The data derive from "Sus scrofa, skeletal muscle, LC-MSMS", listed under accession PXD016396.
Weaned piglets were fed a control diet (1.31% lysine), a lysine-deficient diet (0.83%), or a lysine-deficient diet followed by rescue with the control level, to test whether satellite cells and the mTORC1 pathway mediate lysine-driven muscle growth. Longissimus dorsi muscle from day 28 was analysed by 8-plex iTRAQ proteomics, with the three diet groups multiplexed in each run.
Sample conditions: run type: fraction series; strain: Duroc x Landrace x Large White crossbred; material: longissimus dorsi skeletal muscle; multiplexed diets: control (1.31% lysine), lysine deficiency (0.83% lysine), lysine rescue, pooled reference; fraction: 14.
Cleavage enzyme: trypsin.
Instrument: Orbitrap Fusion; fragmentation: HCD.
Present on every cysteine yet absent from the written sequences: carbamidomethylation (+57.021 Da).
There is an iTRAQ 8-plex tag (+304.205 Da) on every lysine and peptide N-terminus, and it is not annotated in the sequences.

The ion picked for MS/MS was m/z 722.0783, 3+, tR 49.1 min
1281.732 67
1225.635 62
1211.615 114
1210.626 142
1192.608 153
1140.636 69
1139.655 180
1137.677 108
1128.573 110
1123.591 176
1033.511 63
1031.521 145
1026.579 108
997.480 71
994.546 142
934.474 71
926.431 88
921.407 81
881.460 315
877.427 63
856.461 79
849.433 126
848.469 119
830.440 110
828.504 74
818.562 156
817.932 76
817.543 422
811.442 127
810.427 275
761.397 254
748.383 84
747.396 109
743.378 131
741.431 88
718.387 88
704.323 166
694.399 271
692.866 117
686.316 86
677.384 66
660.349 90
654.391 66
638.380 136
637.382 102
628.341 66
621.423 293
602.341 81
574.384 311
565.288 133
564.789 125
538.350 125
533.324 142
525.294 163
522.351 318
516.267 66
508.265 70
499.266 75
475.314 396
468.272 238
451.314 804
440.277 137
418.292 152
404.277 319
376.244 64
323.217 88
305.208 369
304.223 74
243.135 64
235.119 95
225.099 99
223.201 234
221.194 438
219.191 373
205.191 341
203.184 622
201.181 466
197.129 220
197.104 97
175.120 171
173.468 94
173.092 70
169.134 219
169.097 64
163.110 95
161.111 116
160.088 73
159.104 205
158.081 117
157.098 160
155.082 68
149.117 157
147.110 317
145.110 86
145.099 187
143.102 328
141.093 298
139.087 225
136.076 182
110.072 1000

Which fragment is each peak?
451.314 = y1, 522.351 = y2, 621.423 = y3, 817.543 = y5, 468.272 = b1, 525.294 = b2, 638.380 = b3, 810.427 = b5, 881.460 = b6, 994.546 = b7, 1123.591 = b8, 1210.626 = b9, 677.384 = b4-H2O, 1192.608 = b9-H2O, 440.277 = a1, 110.072 = immonium H, 136.076 = immonium Y

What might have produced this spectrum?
{"YGIGDALESHPVVAK": "99%"}